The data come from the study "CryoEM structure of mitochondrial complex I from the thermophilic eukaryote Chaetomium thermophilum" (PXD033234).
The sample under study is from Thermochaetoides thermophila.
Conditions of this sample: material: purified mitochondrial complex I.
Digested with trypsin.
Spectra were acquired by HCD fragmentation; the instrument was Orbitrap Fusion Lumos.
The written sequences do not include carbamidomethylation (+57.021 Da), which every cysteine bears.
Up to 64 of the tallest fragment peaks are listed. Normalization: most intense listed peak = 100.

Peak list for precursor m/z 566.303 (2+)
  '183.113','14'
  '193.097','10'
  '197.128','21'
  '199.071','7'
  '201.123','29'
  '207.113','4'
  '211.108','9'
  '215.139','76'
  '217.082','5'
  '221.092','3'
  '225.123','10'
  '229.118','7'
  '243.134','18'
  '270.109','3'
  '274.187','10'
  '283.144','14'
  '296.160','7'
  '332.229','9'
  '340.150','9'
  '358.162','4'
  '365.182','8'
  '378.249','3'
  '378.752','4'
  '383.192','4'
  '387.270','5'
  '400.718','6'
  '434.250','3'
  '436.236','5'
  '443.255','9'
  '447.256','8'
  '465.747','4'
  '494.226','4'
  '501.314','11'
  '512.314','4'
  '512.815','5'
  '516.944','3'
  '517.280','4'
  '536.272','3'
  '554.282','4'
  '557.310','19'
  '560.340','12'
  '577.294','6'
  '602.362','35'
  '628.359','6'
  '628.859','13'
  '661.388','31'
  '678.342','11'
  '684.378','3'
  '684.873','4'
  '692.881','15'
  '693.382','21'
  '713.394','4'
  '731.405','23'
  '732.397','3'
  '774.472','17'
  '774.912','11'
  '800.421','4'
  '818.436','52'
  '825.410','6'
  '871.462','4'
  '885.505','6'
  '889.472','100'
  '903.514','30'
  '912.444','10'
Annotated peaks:
- 274.187: y2 +VR
- 387.270: y3 +I
- 501.314: y4 +N
- 602.362: y5 +T
- 731.405: y6 +E
- 818.436: y7 +S
- 889.472: y8 +A
- 243.134: b2 +EI
- 713.394: y6-H2O
- 800.421: y7-H2O
- 400.718: y7-H2O(2+)
- 871.462: y8-H2O
- 436.236: y8-H2O(2+)
- 225.123: b2-H2O
- 296.160: b3-H2O
- 383.192: b4-H2O
- 215.139: a2
- 199.071: SE-H2O internal
- 217.082: SE internal
Peptide matches:
* EIASETNIVR 0.99
Mods: none
Elemental formula: C47H82N14O18
From protein: Iron-sulfur cluster assembly factor IBA57 homolog, mitochondrial (CTHT_0070650, G0SHN3)
Precursor neutral mass: 1130.591 Da